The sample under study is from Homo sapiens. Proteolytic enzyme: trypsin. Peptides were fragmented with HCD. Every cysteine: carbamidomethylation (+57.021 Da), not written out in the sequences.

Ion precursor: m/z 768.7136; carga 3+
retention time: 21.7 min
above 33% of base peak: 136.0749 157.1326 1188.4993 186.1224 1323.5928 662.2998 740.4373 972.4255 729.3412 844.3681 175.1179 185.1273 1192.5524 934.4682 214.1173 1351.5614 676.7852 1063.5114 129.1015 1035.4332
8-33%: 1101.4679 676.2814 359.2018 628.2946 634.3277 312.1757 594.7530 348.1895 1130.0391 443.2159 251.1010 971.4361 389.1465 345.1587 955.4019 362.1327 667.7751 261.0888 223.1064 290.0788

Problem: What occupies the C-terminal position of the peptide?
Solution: R (arginine).

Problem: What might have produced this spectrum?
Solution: ELGIRTVAIYSEQDTGQMHR - 0.99

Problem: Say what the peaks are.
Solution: [(175.1179, "y1"), (312.1757, "y2"), (443.2159, "y3"), (628.2946, "y5"), (729.3412, "y6"), (844.3681, "y7"), (972.4255, "y8"), (1101.4679, "y9"), (1188.4993, "y10"), (594.7530, "y10^2"), (1351.5614, "y11"), (676.2814, "y11^2"), (955.4019, "y8-17"), (667.7751, "y11-17^2"), (157.1326, "AI-28 internal"), (185.1273, "AI internal"), (223.1064, "YS-28 internal"), (251.1010, "YS internal"), (348.1895, "AIY internal"), (136.0749, "immonium Y"), (676.7852, "y11^2 M+1")]